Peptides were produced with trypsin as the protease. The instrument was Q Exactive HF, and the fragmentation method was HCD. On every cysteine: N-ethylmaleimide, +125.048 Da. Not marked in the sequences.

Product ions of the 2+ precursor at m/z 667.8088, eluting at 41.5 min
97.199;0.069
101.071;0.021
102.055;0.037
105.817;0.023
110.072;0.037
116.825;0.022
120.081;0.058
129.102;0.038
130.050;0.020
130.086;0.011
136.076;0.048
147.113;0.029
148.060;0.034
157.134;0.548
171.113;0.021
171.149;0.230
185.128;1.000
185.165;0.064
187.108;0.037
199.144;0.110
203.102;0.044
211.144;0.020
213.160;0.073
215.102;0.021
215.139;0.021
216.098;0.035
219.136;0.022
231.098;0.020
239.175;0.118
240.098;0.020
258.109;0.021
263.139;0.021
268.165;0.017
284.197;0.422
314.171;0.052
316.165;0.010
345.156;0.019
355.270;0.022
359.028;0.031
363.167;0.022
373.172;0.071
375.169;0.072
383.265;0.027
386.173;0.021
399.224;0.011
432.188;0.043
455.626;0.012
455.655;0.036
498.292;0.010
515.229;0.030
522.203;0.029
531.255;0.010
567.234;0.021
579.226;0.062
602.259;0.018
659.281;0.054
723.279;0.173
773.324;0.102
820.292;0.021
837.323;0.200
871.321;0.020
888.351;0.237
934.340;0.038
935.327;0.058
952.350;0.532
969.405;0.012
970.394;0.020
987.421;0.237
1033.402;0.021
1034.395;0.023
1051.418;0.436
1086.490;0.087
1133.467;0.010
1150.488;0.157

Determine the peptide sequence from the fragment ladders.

Precursor neutral mass is 1333.603 Da (m/z 667.8088, charge state 2+).

y series read C-terminus first; origin at water plus a proton (19.018):
y1 147.113: +128.095 = K
y2 375.169: +228.056 = C(+125.05)
y3 522.203: +147.034 = M(+15.99)
y4 579.226: +57.023 = G
y6 723.279: +144.053 = tentatively G + S, order unknown
y7 837.323: +114.044 = N
y8 952.350: +115.027 = D
y9 1051.418: +99.068 = V
y10 1150.488: +99.070 = V
Last y ion to whole peptide (MH+): 184.12 = tentatively A + L/I, order unknown

b ladder, starting at 1.007 for a proton, read from the N-terminus:
b2 185.128: +184.121 = tentatively A + L/I, order unknown
b3 284.197: +99.069 = V
b4 383.265: +99.068 = V
b5 498.292: +115.027 = D

Putting the steps together: [184.121]VVDN[144.053]GM(ox)CK. This is not a full sequence.

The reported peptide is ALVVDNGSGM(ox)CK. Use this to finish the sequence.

184.121 = AL (calculated 184.121)
144.053 = GS (calculated 144.053)
The peptide's calculated mass is 1333.601 Da.

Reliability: 99%
Annotation: 129.102: y1-H2O; 130.086: y1-NH3; 147.113: y1; 157.134: a2; 171.149: int(VV-CO); 185.128: b2; 185.165: int(LV-CO); 187.108: int(VD-CO); 199.144: int(VV); 213.160: int(LV); 215.102: int(VD); 284.197: b3; 314.171: int(VVD); 355.270: a4; 375.169: y2; 383.265: b4; 498.292: b5; 515.229: y4-CH4SO; 522.203: y3; 567.234: y10-NH3^2+; 579.226: y4; 602.259: y5-CH4SO; 659.281: y6-CH4SO; 723.279: y6; 773.324: y7-CH4SO; 820.292: y7-NH3; 837.323: y7; 888.351: y8-CH4SO; 934.340: y8-H2O; 935.327: y8-NH3; 952.350: y8; 987.421: y9-CH4SO; 1033.402: y9-H2O; 1034.395: y9-NH3; 1051.418: y9; 1086.490: y10-CH4SO; 1133.467: y10-NH3; 1150.488: y10